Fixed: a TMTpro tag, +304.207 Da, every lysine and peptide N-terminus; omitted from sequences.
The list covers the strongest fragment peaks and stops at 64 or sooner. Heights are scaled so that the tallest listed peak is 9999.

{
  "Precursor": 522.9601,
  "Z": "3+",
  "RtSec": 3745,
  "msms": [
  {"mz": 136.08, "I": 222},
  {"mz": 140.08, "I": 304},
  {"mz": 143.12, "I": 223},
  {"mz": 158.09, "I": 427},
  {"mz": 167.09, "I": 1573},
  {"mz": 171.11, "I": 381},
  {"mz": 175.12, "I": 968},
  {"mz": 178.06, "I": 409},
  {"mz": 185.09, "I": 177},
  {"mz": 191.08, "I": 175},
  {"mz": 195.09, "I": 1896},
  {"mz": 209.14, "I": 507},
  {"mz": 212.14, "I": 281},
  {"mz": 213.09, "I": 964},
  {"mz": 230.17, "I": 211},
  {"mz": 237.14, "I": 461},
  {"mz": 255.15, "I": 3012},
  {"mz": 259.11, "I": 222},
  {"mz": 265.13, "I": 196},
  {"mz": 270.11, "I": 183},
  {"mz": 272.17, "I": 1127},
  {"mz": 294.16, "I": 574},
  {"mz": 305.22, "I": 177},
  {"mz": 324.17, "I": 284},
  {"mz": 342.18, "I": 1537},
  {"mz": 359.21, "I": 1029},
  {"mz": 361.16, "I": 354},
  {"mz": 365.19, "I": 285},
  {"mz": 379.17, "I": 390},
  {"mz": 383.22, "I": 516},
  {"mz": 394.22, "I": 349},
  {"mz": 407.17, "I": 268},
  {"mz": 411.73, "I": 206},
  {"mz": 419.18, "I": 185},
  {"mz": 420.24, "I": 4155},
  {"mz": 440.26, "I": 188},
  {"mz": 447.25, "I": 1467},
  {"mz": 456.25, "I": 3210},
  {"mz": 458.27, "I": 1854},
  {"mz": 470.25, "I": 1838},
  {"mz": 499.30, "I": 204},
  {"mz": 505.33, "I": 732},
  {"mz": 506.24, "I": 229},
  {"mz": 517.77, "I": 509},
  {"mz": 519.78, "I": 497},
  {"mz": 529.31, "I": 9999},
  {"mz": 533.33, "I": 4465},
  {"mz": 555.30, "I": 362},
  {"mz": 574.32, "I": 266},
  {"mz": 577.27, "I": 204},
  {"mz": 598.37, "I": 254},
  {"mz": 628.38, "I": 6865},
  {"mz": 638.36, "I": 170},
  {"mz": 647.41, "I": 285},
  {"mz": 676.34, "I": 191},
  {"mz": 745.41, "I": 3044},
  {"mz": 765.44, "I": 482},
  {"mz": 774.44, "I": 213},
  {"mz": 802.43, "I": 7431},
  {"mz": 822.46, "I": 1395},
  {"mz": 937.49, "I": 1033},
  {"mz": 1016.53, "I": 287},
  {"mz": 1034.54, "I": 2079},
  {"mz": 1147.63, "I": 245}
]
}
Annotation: 529.31 y5, 802.43 b5, 628.38 y6, 533.33 b2, 420.24 b1, 745.41 b4, 255.15 y2-NH3, 1034.54 y10, 195.09 internal-GH, 458.27 y4, 470.25 b6++, 167.09 internal-GH-CO, 342.18 y3-NH3, 822.46 y8, 272.17 y2, 937.49 y9, 359.21 y3, 175.12 y1, 213.09 internal-PD, 505.33 a2, 294.16 internal-GHV, 383.22 y7++, 517.77 y10++, 209.14 internal-HV-CO, 519.78 b7++, 765.44 y7, 237.14 internal-HV, 158.09 y1-NH3, 171.11 internal-VA, 555.30 b8++, 1016.53 y10-H2O, 365.19 internal-GHVA, 407.17 internal-PDGH, 574.32 y11++, 1147.63 y11, 506.24 internal-PDGHV, 143.12 internal-VA-CO, 774.44 a5, 411.73 y8++, 577.27 internal-PDGHVA, 440.26 y4-H2O, 270.11 internal-PDG, 185.09 internal-SP, 305.22 whole tag
Possible sequences:
1) DLPDGHVAVSPR (99%)
Modifications: only the fixed ones
Explained intensity: 87%
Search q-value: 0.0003
Species: Mus musculus
Precursor neutral mass: 1565.858 Da

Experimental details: The sample analysed here came from Mus musculus. Sample details: run type: fraction series; material: hippocampus; fraction: 27. Proteolytic enzyme: trypsin. Run on Orbitrap Exploris 480, fragmented with HCD.